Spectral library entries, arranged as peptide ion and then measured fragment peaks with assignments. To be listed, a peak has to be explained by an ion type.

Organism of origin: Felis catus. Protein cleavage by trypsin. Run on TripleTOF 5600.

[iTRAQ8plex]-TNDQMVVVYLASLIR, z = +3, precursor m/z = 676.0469
104.052 (int. 73) <imm(M)>
136.074 (int. 326) <imm(Y)>
171.149 (int. 98) <internal-VV-CO>
175.118 (int. 225) <y1>
199.143 (int. 96) <internal-VV>
249.159 (int. 117) <internal-YL-CO>
254.150 (int. 90) <internal-LAS-H2O>
271.178 (int. 78) <y2-NH3>
272.158 (int. 84) <internal-LAS>
277.152 (int. 84) <internal-YL>
406.259 (int. 178) <b1>
488.316 (int. 148) <y4>
520.307 (int. 137) <b2>
559.364 (int. 270) <y5>
635.329 (int. 452) <b3>
672.438 (int. 342) <y6>
745.376 (int. 85) <b4-H2O>
763.383 (int. 1000) <b4>
835.489 (int. 337) <y7>
894.424 (int. 778) <b5>
934.585 (int. 323) <y8>
993.505 (int. 323) <b6>
1033.634 (int. 362) <y9>
1092.551 (int. 155) <b7>
How sure: confident

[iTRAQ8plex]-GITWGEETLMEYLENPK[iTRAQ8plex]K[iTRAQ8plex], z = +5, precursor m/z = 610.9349
136.076 (int. 447) <imm(Y)>
159.090 (int. 623) <imm(W)>
187.072 (int. 127) <internal-GE>
215.137 (int. 94) <internal-IT>
261.090 (int. 194) <internal-ME>
305.210 (int. 171) <tag ion>
362.230 (int. 1000) <b1>
447.316 (int. 349) <a2>
451.312 (int. 419) <y1>
475.316 (int. 575) <b2>
558.349 (int. 410) <b3-H2O>
576.364 (int. 564) <b3>
762.456 (int. 106) <b4>
819.460 (int. 97) <b5>
920.508 (int. 94) <a6>
948.523 (int. 119) <b6>
980.662 (int. 301) <y3>
1094.713 (int. 163) <y4>
1160.598 (int. 115) <b8-H2O>
How sure: confident